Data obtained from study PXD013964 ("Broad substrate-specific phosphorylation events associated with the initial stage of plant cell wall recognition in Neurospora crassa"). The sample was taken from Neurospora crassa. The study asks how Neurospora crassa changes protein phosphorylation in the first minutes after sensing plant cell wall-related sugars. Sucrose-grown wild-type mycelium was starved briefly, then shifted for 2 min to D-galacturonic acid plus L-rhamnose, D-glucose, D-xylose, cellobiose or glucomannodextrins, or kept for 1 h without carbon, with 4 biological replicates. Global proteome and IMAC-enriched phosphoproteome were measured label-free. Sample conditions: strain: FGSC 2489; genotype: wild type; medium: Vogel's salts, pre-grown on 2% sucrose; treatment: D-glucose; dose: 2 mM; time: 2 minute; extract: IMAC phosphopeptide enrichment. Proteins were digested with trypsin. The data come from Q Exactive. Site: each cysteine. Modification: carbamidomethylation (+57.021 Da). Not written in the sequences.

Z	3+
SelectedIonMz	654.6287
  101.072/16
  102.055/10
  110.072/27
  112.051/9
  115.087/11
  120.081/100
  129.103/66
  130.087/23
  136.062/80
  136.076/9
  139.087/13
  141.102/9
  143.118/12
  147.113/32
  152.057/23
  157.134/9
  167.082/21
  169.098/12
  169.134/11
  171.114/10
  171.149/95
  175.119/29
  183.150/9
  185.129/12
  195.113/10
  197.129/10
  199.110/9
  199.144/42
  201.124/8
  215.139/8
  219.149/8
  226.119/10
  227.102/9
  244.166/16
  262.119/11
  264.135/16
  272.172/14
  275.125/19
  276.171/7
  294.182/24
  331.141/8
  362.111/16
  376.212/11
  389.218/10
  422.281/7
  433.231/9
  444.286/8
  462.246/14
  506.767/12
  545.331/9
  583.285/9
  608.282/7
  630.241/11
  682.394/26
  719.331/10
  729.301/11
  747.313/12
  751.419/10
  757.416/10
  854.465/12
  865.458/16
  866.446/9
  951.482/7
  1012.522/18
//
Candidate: HHNDGSVPPS(+79.97)PPDTPSLK (90%)
Mods: phosphorylation on S10 | Formula: C81H125N24O31P | Error: -1.9 ppm | Matched intensity: 23% | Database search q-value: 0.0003 | From protein: Serine/threonine-protein kinase nrc-2 (nrc-2, O42626) | Protein positions: 103-120 | Species: Neurospora crassa | Precursor neutral mass: 1960.864 Da | Stretches of unproven order: N3-V7, P8-S10, P12-D13, P15-L17
Peak labels: imm. H = 110.07, y1-18 = 129.10, y1-17 = 130.09, y1 = 147.11, b2 = 275.13, y4 = 444.29, y9-98^2+ = 462.25, y5 = 545.33, y11^2+ = 608.28, b6-18 = 630.24, b7-18 = 729.30, b7 = 747.31, y7 = 757.42, y8 = 854.47